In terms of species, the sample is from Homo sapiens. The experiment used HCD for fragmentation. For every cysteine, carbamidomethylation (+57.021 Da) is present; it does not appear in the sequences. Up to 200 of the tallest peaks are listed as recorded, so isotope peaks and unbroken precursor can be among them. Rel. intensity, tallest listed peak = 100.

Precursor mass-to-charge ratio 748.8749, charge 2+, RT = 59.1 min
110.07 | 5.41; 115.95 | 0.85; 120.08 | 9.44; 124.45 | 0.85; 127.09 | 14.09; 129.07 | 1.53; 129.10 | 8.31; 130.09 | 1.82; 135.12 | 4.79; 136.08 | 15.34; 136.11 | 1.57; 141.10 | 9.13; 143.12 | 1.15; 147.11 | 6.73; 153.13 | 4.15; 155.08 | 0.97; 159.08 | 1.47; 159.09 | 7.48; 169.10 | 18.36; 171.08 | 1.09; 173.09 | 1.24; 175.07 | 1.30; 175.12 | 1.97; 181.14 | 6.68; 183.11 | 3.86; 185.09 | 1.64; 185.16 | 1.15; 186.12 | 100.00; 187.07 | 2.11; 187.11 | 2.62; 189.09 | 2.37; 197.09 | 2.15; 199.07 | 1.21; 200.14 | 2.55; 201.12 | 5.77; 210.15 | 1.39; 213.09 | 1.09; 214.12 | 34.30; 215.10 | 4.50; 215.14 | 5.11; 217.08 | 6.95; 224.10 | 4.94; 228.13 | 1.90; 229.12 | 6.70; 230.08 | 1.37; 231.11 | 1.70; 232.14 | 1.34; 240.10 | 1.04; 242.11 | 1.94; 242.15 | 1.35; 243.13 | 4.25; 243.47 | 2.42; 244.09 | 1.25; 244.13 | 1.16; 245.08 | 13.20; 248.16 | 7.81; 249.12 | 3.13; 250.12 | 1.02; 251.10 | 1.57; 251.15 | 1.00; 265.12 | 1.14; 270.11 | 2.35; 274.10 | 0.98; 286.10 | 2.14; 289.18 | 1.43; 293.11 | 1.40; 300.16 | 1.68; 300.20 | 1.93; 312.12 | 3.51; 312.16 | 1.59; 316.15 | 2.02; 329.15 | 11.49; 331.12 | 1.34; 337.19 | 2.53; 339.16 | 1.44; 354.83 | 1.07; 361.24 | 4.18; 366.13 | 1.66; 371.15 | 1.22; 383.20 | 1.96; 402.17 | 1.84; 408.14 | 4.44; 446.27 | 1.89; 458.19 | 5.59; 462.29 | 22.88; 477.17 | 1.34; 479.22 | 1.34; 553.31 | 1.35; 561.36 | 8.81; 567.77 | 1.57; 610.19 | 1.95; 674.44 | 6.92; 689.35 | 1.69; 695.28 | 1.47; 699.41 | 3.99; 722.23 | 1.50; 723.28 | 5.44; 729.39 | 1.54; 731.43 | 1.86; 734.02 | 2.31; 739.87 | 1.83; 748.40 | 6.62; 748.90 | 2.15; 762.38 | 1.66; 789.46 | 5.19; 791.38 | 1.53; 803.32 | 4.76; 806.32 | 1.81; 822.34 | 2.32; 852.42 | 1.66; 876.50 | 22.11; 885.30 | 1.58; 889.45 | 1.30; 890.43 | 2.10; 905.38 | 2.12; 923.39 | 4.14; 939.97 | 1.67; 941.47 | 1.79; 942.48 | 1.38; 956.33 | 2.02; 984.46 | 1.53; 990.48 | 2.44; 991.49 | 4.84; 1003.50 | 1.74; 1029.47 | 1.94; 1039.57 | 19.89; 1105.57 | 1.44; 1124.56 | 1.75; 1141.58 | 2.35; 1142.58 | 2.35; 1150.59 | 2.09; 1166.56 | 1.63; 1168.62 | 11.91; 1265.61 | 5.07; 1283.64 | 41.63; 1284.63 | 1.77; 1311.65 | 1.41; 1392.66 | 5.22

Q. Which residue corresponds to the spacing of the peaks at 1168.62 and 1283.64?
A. The separation is 115.02, consistent with aspartate (D) at residue mass 115.03.

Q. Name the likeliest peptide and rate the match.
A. NVDEYSDLVTLTK
Conf.: near certain
Close rivals: -

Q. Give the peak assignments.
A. 129.10 (y1-H2O+); 130.09 (y1-NH3+); 136.08 (imm(Y)); 147.11 (y1+); 183.11 (int VT-H2O); 186.12 (a2+); 187.11 (int VD-CO); 197.09 (b2-NH3+); 201.12 (int VT); 214.12 (b2+); 215.10 (int VD); 215.14 (int TL); 217.08 (int DE-CO); 229.12 (int DL); 245.08 (int DE); 248.16 (y2+); 265.12 (int EY-CO); 293.11 (int EY); 312.12 (b3-NH3+); 316.15 (int SDL); 329.15 (b3+); 361.24 (y3+); 366.13 (int YSD); 408.14 (int DEY); 458.19 (b4+); 462.29 (y4+); 479.22 (int YSDL); 561.36 (y5+); 674.44 (y6+); 739.87 (parent-H2O++); 789.46 (y7+); 876.50 (y8+); 1039.57 (y9+); 1150.59 (y10-H2O+); 1168.62 (y10+); 1265.61 (y11-H2O+); 1283.64 (y11+); 1284.63 (y11+ isotope)

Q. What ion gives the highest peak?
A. m/z 186.12 represents a2+, namely the first 2 residues (NV), charge 1+, minus CO.

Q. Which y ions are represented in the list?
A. y1, y2, y3, y4, y5, y6, y7, y8, y9, y10 and y11.

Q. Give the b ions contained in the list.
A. b2, b3 and b4.